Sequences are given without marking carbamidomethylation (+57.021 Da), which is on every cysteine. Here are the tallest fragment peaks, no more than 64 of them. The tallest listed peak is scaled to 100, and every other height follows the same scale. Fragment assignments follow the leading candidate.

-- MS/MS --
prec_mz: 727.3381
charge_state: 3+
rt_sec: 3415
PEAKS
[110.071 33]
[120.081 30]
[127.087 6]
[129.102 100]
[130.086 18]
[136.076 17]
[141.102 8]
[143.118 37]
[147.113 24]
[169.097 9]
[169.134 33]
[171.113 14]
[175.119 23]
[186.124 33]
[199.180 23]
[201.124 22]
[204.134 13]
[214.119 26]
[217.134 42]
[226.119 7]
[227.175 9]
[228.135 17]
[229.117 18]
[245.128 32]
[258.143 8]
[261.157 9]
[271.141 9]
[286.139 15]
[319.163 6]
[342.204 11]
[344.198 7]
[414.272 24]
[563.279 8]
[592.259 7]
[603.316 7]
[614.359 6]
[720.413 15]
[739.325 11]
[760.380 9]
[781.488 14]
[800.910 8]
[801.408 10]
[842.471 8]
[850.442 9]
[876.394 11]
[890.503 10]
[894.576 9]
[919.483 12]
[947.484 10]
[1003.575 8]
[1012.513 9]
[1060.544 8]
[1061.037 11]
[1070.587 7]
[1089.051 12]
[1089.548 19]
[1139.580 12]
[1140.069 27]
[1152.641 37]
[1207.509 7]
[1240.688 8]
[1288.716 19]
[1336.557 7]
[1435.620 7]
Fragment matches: 110.071 = immonium H; 120.081 = immonium F; 129.102 = y1-H2O; 130.086 = y1-NH3; 147.113 = y1; 186.124 = y2-H2O; 204.134 = y2; 319.163 = y3; 592.259 = y6; 739.325 = y7; 876.394 = y8; 1207.509 = y11; 1336.557 = y12; 1435.620 = y13
Proposed sequence: VKEGMSIVEAMEHFGSEN(deam)GK
Estimated confidence: 90%
Modified residues: deamidation on N18; Elemental formula: C92H146N24O33S2; Calculated mass: 2178.9926 Da; Precursor mass error: -0.0 ppm; Bonds covered: 9 of 19; Order not fixed by the main ion series: V1-I7, A10-E12, G15-E17

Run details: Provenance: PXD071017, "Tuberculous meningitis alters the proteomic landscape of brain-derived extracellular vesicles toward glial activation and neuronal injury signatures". The sample analysed here came from Oryctolagus cuniculus. Sample details: material: brain-derived extracellular vesicles. Proteolysis: trypsin. The mass spectrometer used for acquisition was Orbitrap Exploris 240.